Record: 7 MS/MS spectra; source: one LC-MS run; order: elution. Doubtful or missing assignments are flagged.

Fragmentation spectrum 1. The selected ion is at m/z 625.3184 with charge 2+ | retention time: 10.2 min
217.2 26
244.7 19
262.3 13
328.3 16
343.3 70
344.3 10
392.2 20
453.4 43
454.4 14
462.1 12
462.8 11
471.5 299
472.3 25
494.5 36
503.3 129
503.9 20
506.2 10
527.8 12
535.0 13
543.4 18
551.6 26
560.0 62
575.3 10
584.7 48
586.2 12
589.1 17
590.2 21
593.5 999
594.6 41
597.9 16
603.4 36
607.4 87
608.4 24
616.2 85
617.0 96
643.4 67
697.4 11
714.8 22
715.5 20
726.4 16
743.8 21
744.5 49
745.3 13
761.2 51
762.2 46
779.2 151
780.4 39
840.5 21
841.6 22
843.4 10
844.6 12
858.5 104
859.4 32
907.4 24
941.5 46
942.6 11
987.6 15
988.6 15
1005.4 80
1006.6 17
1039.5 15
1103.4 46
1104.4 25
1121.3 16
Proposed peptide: MLM(ox)NTGDKPVK
Confidence: near certain
Assignments: 343.3: y3, 471.5: y4, 643.4: y6, 744.5: y7, 858.5: y8, 1005.4: y9, 503.3: y9++, 560.0: y10++, 392.2: b3, 607.4: b5, 779.2: b7, 907.4: b8, 1103.4: b10, 453.4: y4-H2O, 840.5: y8-H2O, 590.2: b5-NH3, 761.2: b7-H2O, 217.2: a2, 616.2: parent-H2O++, 454.4: y4-H2O isotope, 472.3: y4 isotope, 608.4: b5 isotope, 745.3: y7 isotope, 859.4: y8 isotope, 1006.6: y9 isotope, 1104.4: b10 isotope

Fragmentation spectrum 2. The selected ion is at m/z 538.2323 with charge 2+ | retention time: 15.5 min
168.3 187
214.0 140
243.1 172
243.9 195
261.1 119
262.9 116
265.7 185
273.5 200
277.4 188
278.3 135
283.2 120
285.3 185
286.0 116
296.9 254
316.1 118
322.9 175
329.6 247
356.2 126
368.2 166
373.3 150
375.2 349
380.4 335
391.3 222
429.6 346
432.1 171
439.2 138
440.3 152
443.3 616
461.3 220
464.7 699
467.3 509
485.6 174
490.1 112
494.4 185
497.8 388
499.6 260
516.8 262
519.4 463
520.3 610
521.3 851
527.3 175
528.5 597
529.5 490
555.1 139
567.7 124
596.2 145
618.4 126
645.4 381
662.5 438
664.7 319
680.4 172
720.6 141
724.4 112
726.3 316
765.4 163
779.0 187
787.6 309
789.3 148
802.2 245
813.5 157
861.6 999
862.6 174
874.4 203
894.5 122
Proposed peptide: VDDKYSADY
Confidence: toss-up
Assignments: 296.9: y2, 368.2: y3, 779.0: b7

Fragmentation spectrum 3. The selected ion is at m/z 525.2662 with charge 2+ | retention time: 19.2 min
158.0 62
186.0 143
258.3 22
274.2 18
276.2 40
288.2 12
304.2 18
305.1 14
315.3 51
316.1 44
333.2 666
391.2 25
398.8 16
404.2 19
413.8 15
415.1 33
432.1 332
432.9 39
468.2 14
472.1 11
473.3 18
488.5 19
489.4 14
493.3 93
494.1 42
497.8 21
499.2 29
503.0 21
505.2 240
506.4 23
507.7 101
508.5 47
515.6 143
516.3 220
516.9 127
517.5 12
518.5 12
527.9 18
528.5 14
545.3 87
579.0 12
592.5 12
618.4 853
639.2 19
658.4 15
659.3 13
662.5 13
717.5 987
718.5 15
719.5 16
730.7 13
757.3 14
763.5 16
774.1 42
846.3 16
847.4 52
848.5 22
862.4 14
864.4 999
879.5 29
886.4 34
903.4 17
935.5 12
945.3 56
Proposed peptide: NAFVINDEK
Confidence: near certain
Assignments: 276.2: y2, 391.2: y3, 505.2: y4, 618.4: y5, 717.5: y6, 864.4: y7, 186.0: b2, 333.2: b3, 545.3: b5, 847.4: y7-NH3, 315.3: b3-H2O, 415.1: b4-NH3, 886.4: b8-NH3, 158.0: a2, 516.3: parent-H2O++, 506.4: y4 isotope, 718.5: y6 isotope, 848.5: y7-NH3 isotope

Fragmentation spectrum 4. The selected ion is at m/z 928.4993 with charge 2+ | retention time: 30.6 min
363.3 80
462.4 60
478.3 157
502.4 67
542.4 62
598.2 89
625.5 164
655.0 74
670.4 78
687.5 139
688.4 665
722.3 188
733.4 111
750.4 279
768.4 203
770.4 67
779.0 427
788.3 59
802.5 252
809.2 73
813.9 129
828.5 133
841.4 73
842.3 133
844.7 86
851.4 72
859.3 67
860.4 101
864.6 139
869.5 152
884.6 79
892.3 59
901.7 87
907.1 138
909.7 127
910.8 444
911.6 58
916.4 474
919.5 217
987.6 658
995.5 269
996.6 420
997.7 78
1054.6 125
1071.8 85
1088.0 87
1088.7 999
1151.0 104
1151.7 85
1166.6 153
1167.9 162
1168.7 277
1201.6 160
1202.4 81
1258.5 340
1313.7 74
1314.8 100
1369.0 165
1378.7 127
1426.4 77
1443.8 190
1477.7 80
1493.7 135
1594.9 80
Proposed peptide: SLVIGQGITANNPIDTSR
Confidence: near certain
Assignments: 363.3: y3, 478.3: y4, 688.4: y6, 802.5: y7, 916.4: y8, 987.6: y9, 1088.7: y10, 1201.6: y11, 1258.5: y12, 1443.8: y14, 722.3: y14++, 779.0: y15++, 828.5: y16++, 598.2: b6, 768.4: b8, 869.5: b9, 1054.6: b11, 1168.7: b12, 1378.7: b14, 1493.7: b15, 1594.9: b16, 670.4: y6-H2O, 750.4: b8-H2O, 851.4: b9-H2O, 919.5: parent-H2O++

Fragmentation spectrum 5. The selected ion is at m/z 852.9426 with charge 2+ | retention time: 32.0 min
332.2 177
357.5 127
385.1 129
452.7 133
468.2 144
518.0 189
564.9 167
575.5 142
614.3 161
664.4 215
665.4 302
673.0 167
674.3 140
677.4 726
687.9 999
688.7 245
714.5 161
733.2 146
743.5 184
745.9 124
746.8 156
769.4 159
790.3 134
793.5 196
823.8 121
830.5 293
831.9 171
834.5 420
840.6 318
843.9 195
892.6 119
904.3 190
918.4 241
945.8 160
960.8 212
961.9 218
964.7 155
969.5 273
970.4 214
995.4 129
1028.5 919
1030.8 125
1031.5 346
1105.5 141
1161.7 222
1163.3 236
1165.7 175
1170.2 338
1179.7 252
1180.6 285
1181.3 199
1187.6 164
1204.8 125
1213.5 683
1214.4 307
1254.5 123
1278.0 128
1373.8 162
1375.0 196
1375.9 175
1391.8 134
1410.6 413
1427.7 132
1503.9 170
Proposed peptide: TTDVTGVIKLPEGVEM(ox)
Confidence: near certain
Assignments: 677.4: y6, 790.3: y7, 918.4: y8, 1031.5: y9, 1187.6: y11, 674.3: b7, 1028.5: b10, 1254.5: b12, 769.4: b8-H2O, 843.9: parent-H2O++

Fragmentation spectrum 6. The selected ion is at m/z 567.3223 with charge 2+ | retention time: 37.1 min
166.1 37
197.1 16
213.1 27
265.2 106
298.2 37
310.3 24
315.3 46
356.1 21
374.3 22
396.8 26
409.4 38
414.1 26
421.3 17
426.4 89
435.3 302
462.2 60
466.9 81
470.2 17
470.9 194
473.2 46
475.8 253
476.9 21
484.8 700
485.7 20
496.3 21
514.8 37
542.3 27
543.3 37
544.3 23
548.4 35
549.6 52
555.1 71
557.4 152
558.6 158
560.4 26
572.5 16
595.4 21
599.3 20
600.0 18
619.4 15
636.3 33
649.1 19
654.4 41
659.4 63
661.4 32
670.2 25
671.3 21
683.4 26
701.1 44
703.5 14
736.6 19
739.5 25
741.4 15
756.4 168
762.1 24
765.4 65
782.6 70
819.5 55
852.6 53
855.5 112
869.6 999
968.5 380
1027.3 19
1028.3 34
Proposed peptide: WKGTSPVIVF
Confidence: near certain
Assignments: 166.1: y1, 265.2: y2, 661.4: y6, 819.5: y8, 315.3: b2, 473.2: b4, 560.4: b5, 756.4: b7, 869.6: b8, 435.3: b8++, 968.5: b9, 484.8: b9++, 298.2: b2-NH3, 542.3: b5-H2O, 543.3: b5-NH3, 739.5: b7-NH3, 426.4: b8-H2O++, 475.8: b9-H2O++, 558.6: parent-H2O++

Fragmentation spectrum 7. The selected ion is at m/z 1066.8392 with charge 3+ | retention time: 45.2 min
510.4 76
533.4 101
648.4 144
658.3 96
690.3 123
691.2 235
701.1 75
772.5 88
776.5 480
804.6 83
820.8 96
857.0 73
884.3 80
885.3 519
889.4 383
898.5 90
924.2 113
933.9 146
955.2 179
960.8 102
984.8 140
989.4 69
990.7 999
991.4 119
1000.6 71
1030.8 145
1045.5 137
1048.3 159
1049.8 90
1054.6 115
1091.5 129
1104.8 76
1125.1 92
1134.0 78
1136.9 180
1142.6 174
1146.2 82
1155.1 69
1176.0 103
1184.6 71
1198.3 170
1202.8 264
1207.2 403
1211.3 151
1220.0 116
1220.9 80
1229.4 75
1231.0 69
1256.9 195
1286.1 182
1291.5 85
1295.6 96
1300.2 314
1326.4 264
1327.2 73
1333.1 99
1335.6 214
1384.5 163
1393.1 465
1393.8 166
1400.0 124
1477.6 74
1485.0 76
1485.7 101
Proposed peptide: LDAIDASVESDNTLLKEYETTIQDDENR picked at isotope +1
Confidence: near certain
Assignments: 533.4: y4, 648.4: y5, 776.5: y6, 889.4: y7, 990.7: y8, 1091.5: y9, 984.8: y16++, 1142.6: y19++, 1207.2: y20++, 1256.9: y21++, 1300.2: y22++, 1335.6: y23++, 1393.1: y24++, 989.4: b18++, 1104.8: b20++, 1155.1: b21++, 1198.3: y20-H2O++, 510.4: b5-H2O, 1146.2: b21-H2O++

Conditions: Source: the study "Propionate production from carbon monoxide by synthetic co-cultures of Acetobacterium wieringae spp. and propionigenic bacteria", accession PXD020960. Species in the dataset: Acetobacterium wieringae and Anaerotignum neopropionicum DSM 3847. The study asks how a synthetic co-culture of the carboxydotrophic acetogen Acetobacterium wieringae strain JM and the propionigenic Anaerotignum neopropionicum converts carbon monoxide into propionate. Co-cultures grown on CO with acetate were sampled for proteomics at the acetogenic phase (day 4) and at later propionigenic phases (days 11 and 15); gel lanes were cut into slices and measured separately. Recorded for this sample: strain: Acetobacterium wieringae strain JM + Anaerotignum neopropionicum DSM 3847; material: cell pellet; treatment: carbon monoxide with 20 mM acetate; medium: basal medium with 1 mM formate, 0.1 g/L yeast extract, 20 mM acetate, CO/N2/CO2 (50:30:20) headspace; time: day 4; extract: SDS lysate, in-gel trypsin digest; fraction: gel slice 2. Digest: trypsin. Note that the data were acquired on LTQ Orbitrap with CID fragmentation. Fragment m/z values are accurate only to about 0.5.